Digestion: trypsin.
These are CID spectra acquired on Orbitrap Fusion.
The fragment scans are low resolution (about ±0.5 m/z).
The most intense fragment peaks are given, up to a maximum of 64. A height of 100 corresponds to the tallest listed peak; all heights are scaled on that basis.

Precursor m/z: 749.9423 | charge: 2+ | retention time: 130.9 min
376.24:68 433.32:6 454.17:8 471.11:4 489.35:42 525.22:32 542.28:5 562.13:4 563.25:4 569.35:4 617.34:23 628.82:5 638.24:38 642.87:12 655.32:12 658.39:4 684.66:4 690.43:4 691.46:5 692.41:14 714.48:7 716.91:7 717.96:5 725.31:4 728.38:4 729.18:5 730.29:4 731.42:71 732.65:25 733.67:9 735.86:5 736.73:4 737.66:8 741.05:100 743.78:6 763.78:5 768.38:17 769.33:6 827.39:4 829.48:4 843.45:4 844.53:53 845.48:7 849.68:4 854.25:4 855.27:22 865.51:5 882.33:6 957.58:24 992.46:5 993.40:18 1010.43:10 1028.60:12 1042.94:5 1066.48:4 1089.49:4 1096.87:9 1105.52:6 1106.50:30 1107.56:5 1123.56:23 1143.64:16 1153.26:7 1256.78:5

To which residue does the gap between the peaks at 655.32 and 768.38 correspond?
The gap amounts to 113.06; the matching residue is leucine or isoleucine (L/I) at residue mass 113.08.

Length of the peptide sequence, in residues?
11 amino acid residues.

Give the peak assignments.
- 741.05: precursor-H2O++
- 731.42: y4+
- 376.24: y1+
- 844.53: y5+
- 489.35: y2+
- 638.24: b6-NH3+
- 525.22: b5-NH3+
- 1106.50: b10-NH3+
- 957.58: y6+
- 1123.56: b10+
- 617.34: y3+
- 993.40: b9-NH3+
- 768.38: b7+
- 1143.64: y8+
- 1028.60: y7+
- 655.32: b6+
- 1010.43: b9+
- 454.17: b4-NH3+
- 714.48: y4-NH3+
- 845.48: y5+ 13C
- 769.33: b7+ 13C
- 882.33: b8+
- 1105.52: b10-H2O+
- 1256.78: y9+
- 1107.56: b10-NH3+ 13C
- 542.28: b5+
- 628.82: y9++
- 992.46: b9-H2O+
- 827.39: y5-NH3+
- 471.11: b4+

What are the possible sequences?
QNLDALLNQLK[TMT6plex]
Certainty: 99%
Also possible: none found

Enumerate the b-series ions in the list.
b4, b5, b6, b7, b8, b9 and b10.

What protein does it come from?
Cytoplasmic dynein 1 heavy chain 1 (DYNC1H1, Q14204), residues 1361 to 1371.